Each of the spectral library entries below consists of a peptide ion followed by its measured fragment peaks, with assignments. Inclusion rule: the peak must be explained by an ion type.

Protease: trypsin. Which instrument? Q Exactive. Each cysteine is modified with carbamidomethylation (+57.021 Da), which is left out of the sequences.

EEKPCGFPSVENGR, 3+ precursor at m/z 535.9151
120.081 933 Imm-F
133.043 96 Imm-C(cam)
159.113 92 SV-CO internal
175.119 305 y(1)
185.092 114 b(3)-H2O 2+
187.108 86 SV internal
258.091 147 PC internal
315.113 109 PCG internal
346.184 319 y(3)
379.693 453 y(7) 2+
462.180 239 PCGF internal
475.226 536 y(4)
574.293 409 y(5)
643.319 89 y(6)-H2O
661.327 983 y(6)
683.281 304 b(6)-H2O
701.297 92 b(6)
740.370 158 y(7)-H2O
758.378 999 y(7)
830.353 185 b(7)-H2O
944.452 183 y(9)-H2O
Match probability: 99%